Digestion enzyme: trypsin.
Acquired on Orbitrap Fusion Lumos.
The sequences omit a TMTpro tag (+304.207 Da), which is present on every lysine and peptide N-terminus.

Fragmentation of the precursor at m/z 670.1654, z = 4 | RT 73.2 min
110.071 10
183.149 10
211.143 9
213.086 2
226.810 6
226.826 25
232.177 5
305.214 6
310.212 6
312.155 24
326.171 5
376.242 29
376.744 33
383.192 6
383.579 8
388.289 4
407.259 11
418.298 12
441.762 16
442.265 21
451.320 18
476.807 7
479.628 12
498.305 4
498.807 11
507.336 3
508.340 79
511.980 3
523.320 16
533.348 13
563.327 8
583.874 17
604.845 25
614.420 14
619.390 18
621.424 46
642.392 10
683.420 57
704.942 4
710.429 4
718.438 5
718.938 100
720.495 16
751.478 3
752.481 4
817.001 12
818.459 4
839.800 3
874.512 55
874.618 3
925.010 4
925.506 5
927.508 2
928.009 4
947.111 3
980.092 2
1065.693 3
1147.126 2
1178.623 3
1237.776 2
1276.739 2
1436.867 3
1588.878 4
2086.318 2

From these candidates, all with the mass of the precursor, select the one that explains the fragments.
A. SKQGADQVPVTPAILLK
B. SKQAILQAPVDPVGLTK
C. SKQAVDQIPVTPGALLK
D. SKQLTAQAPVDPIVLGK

SKQLTAQAPVDPIVLGK, listed as D. Match counts for b and y ions: 2 for A, 2 for B, 2 for C and 15 for D.

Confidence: 0.99
Labelled peaks: 451.320 = y1; 508.340 = y2; 621.424 = y3; 720.495 = y4; 476.807 = b3²⁺; 1065.693 = b4; 533.348 = b4²⁺; 583.874 = b5²⁺; 1237.776 = b6; 619.390 = b6²⁺; 683.420 = b7²⁺; 1436.867 = b8; 718.938 = b8²⁺; 817.001 = b10²⁺; 874.512 = b11²⁺; 710.429 = b8-NH3²⁺; 183.149 = int(PI-CO); 211.143 = int(PI); 213.086 = int(DP); 310.212 = int(PIV); 312.155 = int(PVD); 326.171 = int(DPI); 383.192 = int(APVD); 305.214 = tag ion